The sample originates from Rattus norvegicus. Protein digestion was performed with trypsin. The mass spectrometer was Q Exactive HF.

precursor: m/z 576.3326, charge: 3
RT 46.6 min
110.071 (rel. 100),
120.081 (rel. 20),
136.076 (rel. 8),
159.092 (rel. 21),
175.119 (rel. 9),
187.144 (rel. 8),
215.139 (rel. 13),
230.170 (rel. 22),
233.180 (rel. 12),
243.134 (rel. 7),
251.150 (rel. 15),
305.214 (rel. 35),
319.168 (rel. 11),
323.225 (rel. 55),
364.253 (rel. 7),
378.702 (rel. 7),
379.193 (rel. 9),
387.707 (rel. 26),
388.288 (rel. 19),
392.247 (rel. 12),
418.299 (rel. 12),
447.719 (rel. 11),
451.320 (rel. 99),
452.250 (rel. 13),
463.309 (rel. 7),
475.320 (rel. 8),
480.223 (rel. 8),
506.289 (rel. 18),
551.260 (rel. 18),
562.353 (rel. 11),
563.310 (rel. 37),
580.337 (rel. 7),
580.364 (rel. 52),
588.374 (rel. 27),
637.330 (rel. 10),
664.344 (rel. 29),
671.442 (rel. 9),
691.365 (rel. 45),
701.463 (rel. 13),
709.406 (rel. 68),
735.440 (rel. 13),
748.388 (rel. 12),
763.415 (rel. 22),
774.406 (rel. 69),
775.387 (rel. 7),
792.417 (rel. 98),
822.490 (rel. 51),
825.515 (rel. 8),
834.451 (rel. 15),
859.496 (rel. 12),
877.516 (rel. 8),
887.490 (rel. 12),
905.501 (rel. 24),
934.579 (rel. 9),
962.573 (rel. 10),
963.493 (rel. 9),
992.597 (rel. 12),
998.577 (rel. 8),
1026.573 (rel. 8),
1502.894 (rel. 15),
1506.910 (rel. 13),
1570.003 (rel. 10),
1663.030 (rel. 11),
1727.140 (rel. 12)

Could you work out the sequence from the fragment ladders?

Precursor m/z = 576.3326, charge = 3+, neutral mass = 1725.976 Da.

The y series is read from the C-terminus and starts from water plus a proton (19.018):
y1 451.320: +432.302 = K(+304.21)
y2 580.364: +129.044 = E
y3 709.406: +129.042 = E
y4 822.490: +113.084 = L/I
Interval from the last y ion to the full peptide (MH+): 904.49 = a gap, not read here

The b series is read from the N-terminus and starts from a proton (1.007):
b1 392.247: +391.240 = S with the terminal +304.21
b2 506.289: +114.042 = N
b3 563.310: +57.021 = G
b4 691.365: +128.055 = Q
b5 792.417: +101.052 = T
b6 905.501: +113.084 = L/I

The matched peptide reads (tmtpro)-SNGQTIIEEK(tmtpro) and has a calculated mass of 1725.976 Da. Telling L from I takes more than these masses.

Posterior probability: 99%
Matched peaks: y1 at 451.320, y2 at 580.364, y3 at 709.406, y4 at 822.490, b1 at 392.247, b2 at 506.289, b3 at 563.310, b4 at 691.365, b5 at 792.417, b6 at 905.501, y2-H2O at 562.353, b5-H2O at 774.406, b5-NH3 at 775.387, b6-H2O at 887.490, a1 at 364.253, int(TI-CO) at 187.144, int(TI) at 215.139, int(IE) at 243.134, cleaved tag at 305.214